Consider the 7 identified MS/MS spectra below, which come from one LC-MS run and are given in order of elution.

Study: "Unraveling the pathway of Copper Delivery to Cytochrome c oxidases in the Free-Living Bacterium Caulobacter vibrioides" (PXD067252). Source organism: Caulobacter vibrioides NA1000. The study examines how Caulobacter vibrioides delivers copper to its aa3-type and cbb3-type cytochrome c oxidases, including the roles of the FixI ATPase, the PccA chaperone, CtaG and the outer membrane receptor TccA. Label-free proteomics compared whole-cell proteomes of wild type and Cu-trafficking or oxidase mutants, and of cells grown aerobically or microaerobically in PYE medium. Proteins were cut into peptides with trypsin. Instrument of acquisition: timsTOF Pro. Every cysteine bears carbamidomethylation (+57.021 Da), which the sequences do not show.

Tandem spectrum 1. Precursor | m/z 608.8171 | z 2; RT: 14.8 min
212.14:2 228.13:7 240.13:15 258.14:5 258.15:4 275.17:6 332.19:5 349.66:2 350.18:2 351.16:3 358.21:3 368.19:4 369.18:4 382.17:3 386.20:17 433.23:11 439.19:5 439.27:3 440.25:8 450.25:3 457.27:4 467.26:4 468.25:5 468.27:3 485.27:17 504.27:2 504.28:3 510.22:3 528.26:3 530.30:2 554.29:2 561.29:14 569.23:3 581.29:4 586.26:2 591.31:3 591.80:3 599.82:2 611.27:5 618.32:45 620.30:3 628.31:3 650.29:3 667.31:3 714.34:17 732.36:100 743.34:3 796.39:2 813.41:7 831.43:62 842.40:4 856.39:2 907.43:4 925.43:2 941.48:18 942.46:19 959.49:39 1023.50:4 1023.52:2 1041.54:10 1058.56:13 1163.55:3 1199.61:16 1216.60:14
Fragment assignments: 228.13 [internal-VQ] | 240.13 [b3-H2O] | 258.15 [b3] | 275.17 [y2] | 332.19 [y3] | 358.21 [a4] | 368.19 [b4-H2O] | 369.18 [b4-NH3] | 386.20 [b4] | 433.23 [y4] | 457.27 [a5] | 467.26 [b5-H2O] | 468.25 [b5-NH3] | 485.27 [b5] | 504.28 [y5] | 561.29 [y6] | 599.82 [precursor-H2O 2+] | 618.32 [y7] | 732.36 [y8] | 813.41 [y9-H2O] | 831.43 [y9] | 925.43 [b11-NH3] | 941.48 [y10-H2O] | 942.46 [b11] | 959.49 [y10] | 1041.54 [y11-NH3] | 1058.56 [y11]
Sequence: GTVQVNGGATGQK
Match confidence: near certain, 99%

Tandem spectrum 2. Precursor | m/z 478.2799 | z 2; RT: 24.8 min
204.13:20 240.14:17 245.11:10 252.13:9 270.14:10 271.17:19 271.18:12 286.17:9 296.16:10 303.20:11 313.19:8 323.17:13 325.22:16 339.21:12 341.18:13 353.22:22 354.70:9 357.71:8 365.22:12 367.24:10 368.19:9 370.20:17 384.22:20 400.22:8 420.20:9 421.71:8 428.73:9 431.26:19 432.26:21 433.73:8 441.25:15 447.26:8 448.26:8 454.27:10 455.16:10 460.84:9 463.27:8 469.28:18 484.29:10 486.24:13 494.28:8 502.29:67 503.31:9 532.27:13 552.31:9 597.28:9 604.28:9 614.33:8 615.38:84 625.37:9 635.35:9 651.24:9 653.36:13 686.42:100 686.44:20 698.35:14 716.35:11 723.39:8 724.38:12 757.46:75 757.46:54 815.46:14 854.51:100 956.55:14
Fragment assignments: 204.13 [y2] | 252.13 [b3-H2O] | 270.14 [b3] | 286.17 [y3-NH3] | 303.20 [y3] | 323.17 [b4-H2O] | 341.18 [b4] | 353.22 [internal-PAAL] | 431.26 [y5] | 454.27 [b5] | 469.28 [precursor-H2O 2+] | 502.29 [y6] | 615.38 [y7] | 625.37 [a8] | 635.35 [b8-H2O] | 653.36 [b8] | 686.42 [y8] | 757.46 [y9] | 854.51 [y10]
Sequence: TPAALAGAVGK
Match confidence: near certain, 99%

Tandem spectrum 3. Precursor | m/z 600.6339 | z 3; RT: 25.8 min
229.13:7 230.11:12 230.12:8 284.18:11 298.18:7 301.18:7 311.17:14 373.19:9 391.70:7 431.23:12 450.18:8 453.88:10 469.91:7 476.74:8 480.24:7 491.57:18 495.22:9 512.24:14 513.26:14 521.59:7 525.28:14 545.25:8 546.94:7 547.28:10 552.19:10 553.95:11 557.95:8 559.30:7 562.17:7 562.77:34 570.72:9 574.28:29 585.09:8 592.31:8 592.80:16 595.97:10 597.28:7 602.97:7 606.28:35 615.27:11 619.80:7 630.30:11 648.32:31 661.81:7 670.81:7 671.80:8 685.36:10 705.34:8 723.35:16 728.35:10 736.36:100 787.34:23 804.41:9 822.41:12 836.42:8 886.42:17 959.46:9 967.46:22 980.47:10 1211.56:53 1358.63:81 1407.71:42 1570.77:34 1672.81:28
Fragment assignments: 230.11 [b3] | 311.17 [b4-H2O] | 480.24 [y8-CH4SO 2+] | 495.22 [y4-NH3] | 512.24 [y8 2+] | 557.95 [y14 3+] | 562.77 [y9 2+] | 574.28 [y10-CH4SO 2+] | 597.28 [y10-H2O 2+] | 606.28 [y10 2+] | 670.81 [y11-H2O 2+] | 723.35 [y6-CH4SO] | 736.36 [y12 2+] | 804.41 [y14-CH4SO 2+] | 822.41 [y7-CH4SO] | 836.42 [y14 2+] | 886.42 [y7] | 1211.56 [y10] | 1358.63 [y11] | 1407.71 [y12-CH4SO] | 1570.77 [y13]
Sequence: GATVLFSTHVM(ox)QHAER
Match confidence: near certain, 99%

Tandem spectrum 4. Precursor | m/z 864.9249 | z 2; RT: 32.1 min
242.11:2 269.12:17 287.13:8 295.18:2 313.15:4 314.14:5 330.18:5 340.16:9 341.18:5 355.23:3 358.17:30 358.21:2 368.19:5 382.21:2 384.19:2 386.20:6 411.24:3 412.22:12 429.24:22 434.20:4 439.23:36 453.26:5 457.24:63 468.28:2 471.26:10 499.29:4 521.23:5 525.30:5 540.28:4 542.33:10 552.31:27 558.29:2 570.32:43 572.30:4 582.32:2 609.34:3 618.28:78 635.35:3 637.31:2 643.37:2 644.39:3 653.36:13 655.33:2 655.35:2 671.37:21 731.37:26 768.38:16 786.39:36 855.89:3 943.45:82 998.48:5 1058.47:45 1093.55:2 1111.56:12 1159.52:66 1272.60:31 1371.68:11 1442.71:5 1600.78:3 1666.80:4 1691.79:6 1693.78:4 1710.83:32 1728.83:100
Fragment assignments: 242.11 [internal-PSG] | 269.12 [b4-H2O] | 287.13 [b4] | 330.18 [a5] | 340.16 [b5-H2O] | 358.17 [b5] | 429.24 [a6] | 434.20 [y4] | 439.23 [b6-H2O] | 457.24 [b6] | 521.23 [y5] | 542.33 [a7] | 552.31 [b7-H2O] | 570.32 [b7] | 618.28 [y6] | 643.37 [a8] | 653.36 [b8-H2O] | 671.37 [b8] | 731.37 [y7] | 768.38 [b9-H2O] | 786.39 [b9] | 943.45 [y9] | 998.48 [b11] | 1058.47 [y10] | 1093.55 [b12-H2O] | 1111.56 [b12] | 1159.52 [y11] | 1272.60 [y12] | 1371.68 [y13] | 1442.71 [y14] | 1600.78 [y16] | 1728.83 [precursor]
Sequence: AGGTAVLTDPDLPSGSDR
Match confidence: near certain, 99%

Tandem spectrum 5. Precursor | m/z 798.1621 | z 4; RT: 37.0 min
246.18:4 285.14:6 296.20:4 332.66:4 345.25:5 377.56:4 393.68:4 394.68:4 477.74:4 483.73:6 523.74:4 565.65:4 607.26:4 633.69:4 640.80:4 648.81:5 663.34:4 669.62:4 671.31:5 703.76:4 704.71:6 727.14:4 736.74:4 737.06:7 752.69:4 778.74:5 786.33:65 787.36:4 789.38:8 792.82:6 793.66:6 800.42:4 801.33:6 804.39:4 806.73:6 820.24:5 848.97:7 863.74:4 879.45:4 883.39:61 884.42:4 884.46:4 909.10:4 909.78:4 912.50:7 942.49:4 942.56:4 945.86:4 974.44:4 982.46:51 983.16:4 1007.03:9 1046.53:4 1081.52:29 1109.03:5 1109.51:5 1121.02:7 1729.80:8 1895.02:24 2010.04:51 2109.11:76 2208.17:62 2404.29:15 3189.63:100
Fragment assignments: 246.18 [y2] | 296.20 [internal-PVV] | 345.25 [y3] | 393.68 [b7 2+] | 565.65 [y14 3+] | 671.31 [b6] | 736.74 [y19 3+] | 737.06 [y19 3+ 13C] | 786.33 [b7] | 793.66 [precursor-H2O 4+] | 883.39 [b8] | 912.50 [y15 2+] | 982.46 [b9] | 1046.53 [y18-NH3 2+] | 1081.52 [b10] | 1895.02 [y16] | 2010.04 [y17] | 2109.11 [y18] | 2208.17 [y19] | 2404.29 [y21] | 3189.63 [precursor]
Sequence: DRVNEGDPVVVDAETQEAWLRPRPDVVK
Match confidence: very likely, 90%

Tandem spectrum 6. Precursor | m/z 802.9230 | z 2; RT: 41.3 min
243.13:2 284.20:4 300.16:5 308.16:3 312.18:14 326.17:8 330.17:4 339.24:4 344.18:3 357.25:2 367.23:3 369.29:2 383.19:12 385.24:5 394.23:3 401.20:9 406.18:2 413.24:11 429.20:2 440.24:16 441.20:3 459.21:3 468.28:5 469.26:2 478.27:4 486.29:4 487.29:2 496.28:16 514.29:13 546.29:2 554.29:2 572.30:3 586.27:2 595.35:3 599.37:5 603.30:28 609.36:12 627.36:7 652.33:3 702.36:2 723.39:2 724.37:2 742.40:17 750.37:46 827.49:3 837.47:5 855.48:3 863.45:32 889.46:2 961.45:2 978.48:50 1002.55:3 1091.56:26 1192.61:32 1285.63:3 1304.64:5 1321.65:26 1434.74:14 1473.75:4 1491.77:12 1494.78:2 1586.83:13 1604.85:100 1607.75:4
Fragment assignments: 284.20 [b3] | 300.16 [internal-GIE] | 312.18 [y2] | 326.17 [internal-IET-H2O] | 330.17 [internal-TID] | 344.18 [internal-IET] | 385.24 [a4] | 401.20 [internal-GIET] | 413.24 [b4] | 440.24 [y3] | 459.21 [internal-ETID] | 486.29 [a5] | 496.28 [b5-H2O] | 514.29 [b5] | 546.29 [y8 2+] | 586.27 [y4-NH3] | 599.37 [a6] | 603.30 [y4] | 609.36 [b6-H2O] | 627.36 [b6] | 652.33 [y10-H2O 2+] | 724.37 [b7-H2O] | 742.40 [b7] | 750.37 [y5] | 827.49 [a8] | 837.47 [b8-H2O] | 855.48 [b8] | 863.45 [y6] | 961.45 [y7-NH3] | 978.48 [y7] | 1002.55 [b9] | 1091.56 [y8] | 1192.61 [y9] | 1304.64 [y10-NH3] | 1321.65 [y10] | 1434.74 [y11] | 1473.75 [y12-H2O] | 1491.77 [y12] | 1604.85 [precursor]
Sequence: LGIETIDLFYQHR
Match confidence: near certain, 99%

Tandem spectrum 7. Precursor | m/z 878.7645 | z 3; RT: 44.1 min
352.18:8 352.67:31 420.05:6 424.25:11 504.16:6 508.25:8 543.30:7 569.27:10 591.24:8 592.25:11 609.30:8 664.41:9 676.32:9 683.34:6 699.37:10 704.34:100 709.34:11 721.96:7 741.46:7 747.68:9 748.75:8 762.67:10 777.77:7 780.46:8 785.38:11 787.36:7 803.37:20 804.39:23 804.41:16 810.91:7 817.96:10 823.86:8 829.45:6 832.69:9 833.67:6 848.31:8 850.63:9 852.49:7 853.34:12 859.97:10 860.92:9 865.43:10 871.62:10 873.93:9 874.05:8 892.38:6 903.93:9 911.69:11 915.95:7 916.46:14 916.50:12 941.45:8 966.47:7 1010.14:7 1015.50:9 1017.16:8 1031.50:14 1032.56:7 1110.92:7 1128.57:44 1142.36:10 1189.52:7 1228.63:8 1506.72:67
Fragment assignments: 352.67 [y6 2+] | 591.24 [internal-PAGSYD] | 699.37 [b6] | 704.34 [y6] | 852.49 [y8-CH4SO] | 916.50 [y8] | 941.45 [b8-NH3] | 1015.50 [b9] | 1031.50 [y9] | 1128.57 [b10] | 1506.72 [y14]
Sequence: QIQSLEQMGIPAGSYDLVPLDGM(ox)R
Match confidence: very likely, 90%